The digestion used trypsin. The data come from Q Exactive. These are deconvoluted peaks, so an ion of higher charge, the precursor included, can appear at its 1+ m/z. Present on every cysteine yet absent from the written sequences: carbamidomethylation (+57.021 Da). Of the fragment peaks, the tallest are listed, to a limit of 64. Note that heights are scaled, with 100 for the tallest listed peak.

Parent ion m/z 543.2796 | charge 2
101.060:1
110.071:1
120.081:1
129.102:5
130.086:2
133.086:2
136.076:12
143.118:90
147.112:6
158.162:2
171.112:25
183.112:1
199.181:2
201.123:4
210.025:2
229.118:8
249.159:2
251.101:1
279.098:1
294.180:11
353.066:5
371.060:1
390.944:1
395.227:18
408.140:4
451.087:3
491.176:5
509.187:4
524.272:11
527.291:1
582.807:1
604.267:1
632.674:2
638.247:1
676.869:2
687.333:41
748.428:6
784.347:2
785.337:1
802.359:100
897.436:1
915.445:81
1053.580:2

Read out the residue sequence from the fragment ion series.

Converting the precursor at m/z 543.2796 (2+) to neutral mass gives 1084.545 Da.

The y series is read from the C-terminus and starts from water plus a proton (19.018):
y1 147.112: +128.094 = K
y2 294.180: +147.068 = F
y3 395.227: +101.047 = T
y4 524.272: +129.045 = E
y5 687.333: +163.061 = Y
y6 802.359: +115.026 = D
y7 915.445: +113.086 = L/I
From the last y ion to the whole peptide (MH+): 170.11 = possibly A + V, or G + L/I

Putting the steps together: <170.11>LDYETFK. This is not a full sequence. I and L are not distinguished.

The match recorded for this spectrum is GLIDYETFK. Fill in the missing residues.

The gap of 170.11 is GL, calculated 170.106.
Its calculated mass is 1084.544 Da, and the precursor gives 1084.545.

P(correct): 0.99
Peak annotations: 120.081 (imm. F), 129.102 (y1-18), 130.086 (y1-17), 136.076 (imm. Y), 143.118 (a2), 147.112 (y1), 171.112 (b2), 201.123 (ID-28 internal), 229.118 (ID internal), 251.101 (DY-28 internal), 279.098 (DY internal), 294.180 (y2), 395.227 (y3), 408.140 (DYE internal), 509.187 (DYET internal), 524.272 (y4), 687.333 (y5), 784.347 (y6-18), 785.337 (y6-17), 802.359 (y6), 897.436 (y7-18), 915.445 (y7)